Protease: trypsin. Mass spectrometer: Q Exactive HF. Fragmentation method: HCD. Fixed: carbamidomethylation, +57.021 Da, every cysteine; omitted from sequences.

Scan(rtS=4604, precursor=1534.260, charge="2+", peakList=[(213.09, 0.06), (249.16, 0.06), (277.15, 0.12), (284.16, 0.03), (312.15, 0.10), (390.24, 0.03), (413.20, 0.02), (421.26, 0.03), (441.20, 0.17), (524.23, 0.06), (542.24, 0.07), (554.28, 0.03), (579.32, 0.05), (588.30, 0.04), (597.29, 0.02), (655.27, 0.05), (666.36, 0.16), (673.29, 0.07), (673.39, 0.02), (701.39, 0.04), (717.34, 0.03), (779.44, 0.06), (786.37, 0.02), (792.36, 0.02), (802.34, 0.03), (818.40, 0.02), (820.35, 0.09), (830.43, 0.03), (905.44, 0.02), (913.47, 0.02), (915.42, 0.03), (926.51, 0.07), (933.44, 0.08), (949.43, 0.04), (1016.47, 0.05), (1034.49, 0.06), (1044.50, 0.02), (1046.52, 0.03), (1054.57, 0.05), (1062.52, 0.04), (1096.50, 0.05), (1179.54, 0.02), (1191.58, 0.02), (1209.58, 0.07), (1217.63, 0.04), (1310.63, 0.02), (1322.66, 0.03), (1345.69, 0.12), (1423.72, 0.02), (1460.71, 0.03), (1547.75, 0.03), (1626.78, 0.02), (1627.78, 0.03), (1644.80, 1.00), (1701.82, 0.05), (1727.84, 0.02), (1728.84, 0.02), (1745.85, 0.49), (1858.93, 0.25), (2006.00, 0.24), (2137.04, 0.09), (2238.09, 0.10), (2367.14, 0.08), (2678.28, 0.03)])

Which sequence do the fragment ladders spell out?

The precursor is at m/z 1534.260, its charge is 2+, and its neutral mass is 3066.505 Da.

y ladder, starting at 19.018 for water plus a proton, read from the C-terminus:
y(n) 421.26: +402.24 = unidentified residues
y(n) 579.32: +158.06 = a gap, perhaps A + S, or G + T
y(n) 666.36: +87.04 = S
y(n) 779.44: +113.08 = L/I
y(n) 926.51: +147.07 = F
y(n) 1054.57: +128.06 = Q
y(n) 1217.63: +163.06 = Y
y(n) 1345.69: +128.06 = Q
y(n) 1460.71: +115.02 = D
y(n) 1547.75: +87.04 = S
y(n) 1644.80: +97.05 = P
y(n) 1745.85: +101.05 = T
y(n) 1858.93: +113.08 = L/I
y(n) 2006.00: +147.07 = F
y(n) 2137.04: +131.04 = M
y(n) 2238.09: +101.05 = T
y(n) 2367.14: +129.05 = E
y(n) 2678.28: +311.14 = unidentified residues
Subtract the last y ion from the whole peptide (MH+): 389.23 = unidentified residues

b ladder, starting at 1.007 for a proton, read from the N-terminus:
b2 277.15: +276.14 = a gap, perhaps L/I + Y
b3 390.24: +113.09 = L/I
b(n) 701.39: +311.15 = unidentified residues
b(n) 830.43: +129.04 = E
b(n) 1062.52: +232.09 = a gap, perhaps M + T
b(n) 1209.58: +147.06 = F
b(n) 1322.66: +113.08 = L/I
b(n) 1423.72: +101.06 = T

That gives (276.14 Da)L(311.15 Da)ETMFLTPSDQYQFLS(158.06 Da)(402.24 Da); these steps do not settle the rest. L stands for leucine or isoleucine, which have the same mass.

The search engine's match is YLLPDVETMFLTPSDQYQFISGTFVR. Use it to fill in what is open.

The gap of 276.14 is YL, calculated 276.147.
The gap of 311.15 is PDV, calculated 311.148.
The gap of 158.06 is GT, calculated 158.069.
The gap of 402.24 is FVR, calculated 402.238.
The peptide's calculated mass is 3066.505 Da.

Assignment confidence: 0.99
Peaks accounted for: 421.26 (y3), 579.32 (y5), 666.36 (y6), 779.44 (y7), 926.51 (y8), 1054.57 (y9), 1217.63 (y10), 1345.69 (y11), 1460.71 (y12), 1547.75 (y13), 1644.80 (y14), 1745.85 (y15), 1858.93 (y16), 2006.00 (y17), 2137.04 (y18), 2238.09 (y19), 2367.14 (y20), 2678.28 (y23), 277.15 (b2), 390.24 (b3), 701.39 (b6), 830.43 (b7), 1062.52 (b9), 1209.58 (b10), 1322.66 (b11), 1423.72 (b12), 1626.78 (y14-18), 1627.78 (y14-17), 1727.84 (y15-18), 913.47 (b8-18), 1044.50 (b9-18), 1191.58 (b10-18), 249.16 (a2), 673.39 (a6), 213.09 (int. PD), 312.15 (int. PDV), 441.20 (int. PDVE), 542.24 (int. PDVET), 673.29 (int. PDVETM), 1728.84 (y15-18 M+1)